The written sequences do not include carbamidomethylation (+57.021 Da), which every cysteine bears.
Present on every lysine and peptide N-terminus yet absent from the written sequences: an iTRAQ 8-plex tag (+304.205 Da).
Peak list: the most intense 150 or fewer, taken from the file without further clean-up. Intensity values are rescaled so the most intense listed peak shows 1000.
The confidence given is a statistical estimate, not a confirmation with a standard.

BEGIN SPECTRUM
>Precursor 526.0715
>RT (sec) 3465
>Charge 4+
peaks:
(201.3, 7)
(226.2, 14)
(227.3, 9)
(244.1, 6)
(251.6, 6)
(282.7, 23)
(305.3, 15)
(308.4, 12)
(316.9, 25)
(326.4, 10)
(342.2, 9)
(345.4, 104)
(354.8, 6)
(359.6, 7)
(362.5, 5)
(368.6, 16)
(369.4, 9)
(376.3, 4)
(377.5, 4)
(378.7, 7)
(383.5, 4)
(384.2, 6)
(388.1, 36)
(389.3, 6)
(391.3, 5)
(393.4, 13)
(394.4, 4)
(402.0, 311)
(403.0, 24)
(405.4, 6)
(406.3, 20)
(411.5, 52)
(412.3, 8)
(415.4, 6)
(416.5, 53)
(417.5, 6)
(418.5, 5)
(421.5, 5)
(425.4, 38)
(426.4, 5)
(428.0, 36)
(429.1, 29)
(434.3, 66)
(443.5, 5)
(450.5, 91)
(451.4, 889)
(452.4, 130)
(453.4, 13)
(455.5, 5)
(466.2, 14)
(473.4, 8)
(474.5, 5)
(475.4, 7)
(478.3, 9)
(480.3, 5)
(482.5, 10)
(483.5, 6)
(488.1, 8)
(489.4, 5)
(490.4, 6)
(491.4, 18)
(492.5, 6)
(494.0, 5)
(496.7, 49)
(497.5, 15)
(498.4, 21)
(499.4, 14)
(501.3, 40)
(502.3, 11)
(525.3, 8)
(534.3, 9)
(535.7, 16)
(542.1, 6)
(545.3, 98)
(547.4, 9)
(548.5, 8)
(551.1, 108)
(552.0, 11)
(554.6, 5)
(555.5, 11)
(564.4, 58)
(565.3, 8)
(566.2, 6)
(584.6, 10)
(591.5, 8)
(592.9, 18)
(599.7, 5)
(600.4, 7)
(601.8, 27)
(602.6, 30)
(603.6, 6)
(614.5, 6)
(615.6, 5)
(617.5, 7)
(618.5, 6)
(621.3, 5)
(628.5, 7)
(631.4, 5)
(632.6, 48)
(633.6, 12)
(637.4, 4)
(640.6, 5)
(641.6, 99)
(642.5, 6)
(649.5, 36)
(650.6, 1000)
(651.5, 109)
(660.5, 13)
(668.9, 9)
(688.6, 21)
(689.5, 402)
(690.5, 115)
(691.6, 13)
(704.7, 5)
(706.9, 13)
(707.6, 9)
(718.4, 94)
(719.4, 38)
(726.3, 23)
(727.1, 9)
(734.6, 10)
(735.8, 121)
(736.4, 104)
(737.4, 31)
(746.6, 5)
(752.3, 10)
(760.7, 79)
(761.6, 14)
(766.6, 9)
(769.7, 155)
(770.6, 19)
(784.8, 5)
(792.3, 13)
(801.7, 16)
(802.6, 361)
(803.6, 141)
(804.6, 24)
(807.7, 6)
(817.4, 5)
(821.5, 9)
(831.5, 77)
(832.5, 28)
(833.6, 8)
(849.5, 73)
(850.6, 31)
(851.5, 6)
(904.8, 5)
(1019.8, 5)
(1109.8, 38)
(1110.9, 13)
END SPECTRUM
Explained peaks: 282.7 y2++ | 345.4 b4++ | 402.0 b5++ | 434.3 y1-NH3 | 450.5 b6++ | 451.4 y1 | 452.4 y1 iso1 | 564.4 y2 | 565.3 y2 iso1 | 632.6 b3 | 633.6 b3 iso1 | 641.6 y9-H2O++ | 650.6 y9++ | 651.5 y3 | 689.5 b4 | 690.5 b4 iso1 | 735.8 y11++ | 760.7 b12-H2O++ | 769.7 b12++ | 802.6 b5 | 803.6 b5 iso1 | 1109.8 b8 | 1110.9 b8 iso1
Assignment: TLLGLPPLPEDSIK - very high
Molecular formula: C83[13C]14H165N21[15N]2O27; Monoisotopic mass: 2100.2656 Da; Bonds covered: 8 of 13; Measured neutral mass: 2100.257 Da; Residues whose order the peaks leave open: T1-L3, P7-L8, P9-D11

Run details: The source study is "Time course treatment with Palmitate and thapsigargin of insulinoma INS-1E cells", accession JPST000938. Sampled organism(s): Rattus rattus. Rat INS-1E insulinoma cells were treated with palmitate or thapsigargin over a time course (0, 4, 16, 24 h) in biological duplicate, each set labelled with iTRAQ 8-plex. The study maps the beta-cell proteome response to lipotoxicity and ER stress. The sample: material: INS-1E insulinoma cells; strain: INS-1E. Proteolysis was carried out with trypsin. Which instrument and fragmentation? LTQ Orbitrap Velos and CID. Fragment masses are of low resolution, good to about 0.5 m/z.